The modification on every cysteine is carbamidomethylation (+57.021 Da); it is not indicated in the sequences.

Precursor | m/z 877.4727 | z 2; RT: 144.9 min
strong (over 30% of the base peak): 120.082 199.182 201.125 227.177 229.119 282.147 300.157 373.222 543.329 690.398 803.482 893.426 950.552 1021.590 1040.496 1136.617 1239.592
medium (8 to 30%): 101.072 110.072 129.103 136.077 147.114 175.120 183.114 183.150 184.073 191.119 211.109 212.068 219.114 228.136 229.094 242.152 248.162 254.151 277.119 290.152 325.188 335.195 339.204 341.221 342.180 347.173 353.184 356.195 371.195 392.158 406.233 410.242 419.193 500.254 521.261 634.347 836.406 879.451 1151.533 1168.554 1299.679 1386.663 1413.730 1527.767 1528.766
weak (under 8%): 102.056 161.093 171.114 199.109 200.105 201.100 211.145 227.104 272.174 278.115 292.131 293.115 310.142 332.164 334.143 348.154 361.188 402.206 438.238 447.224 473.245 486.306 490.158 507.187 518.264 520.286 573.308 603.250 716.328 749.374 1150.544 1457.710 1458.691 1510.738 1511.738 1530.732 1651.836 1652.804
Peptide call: ILNNYDAFLFGIPTR (very high)
Elemental formula: C83H124N20O22 | Precursor error: +6.2 ppm | Share of listed intensity explained: 43% | Protein: NAD(P)H quinone oxidoreductase PST2 (PST2, Q59Y37) | Taxon: Candida albicans
What each peak is:
* 175.120 = y1
* 373.222 = y3
* 486.306 = y4
* 543.329 = y5
* 690.398 = y6
* 803.482 = y7
* 950.552 = y8
* 1021.590 = y9
* 1136.617 = y10
* 1299.679 = y11
* 1413.730 = y12
* 1527.767 = y13
* 227.177 = b2
* 341.221 = b3
* 356.195 = y3-NH3
* 1510.738 = y13-NH3
* 438.238 = b4-NH3
* 716.328 = b6-NH3
* 199.182 = a2
* 334.143 = DAF internal
* 342.180 = LNN internal
* 392.158 = NNY internal
* 447.224 = DAFL internal
* 507.187 = NNYD internal
* 120.082 = imm. F
* 136.077 = imm. Y
* 1511.738 = y13-NH3+i
* 1528.766 = y13+i

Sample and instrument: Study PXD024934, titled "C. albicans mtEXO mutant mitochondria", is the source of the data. The specimen is from Candida albicans. The study examines how loss of the main mitochondrial RNA-degrading complex (mtEXO) changes the mitochondrial proteome of Candida albicans. Proteins from mitochondria isolated from mutant and control strains were compared by LC-MS/MS. The sample: material: isolated mitochondria; extract: FASP trypsin digest. For digestion, trypsin was used. Fragment spectra were generated by HCD and measured on LTQ Orbitrap Elite.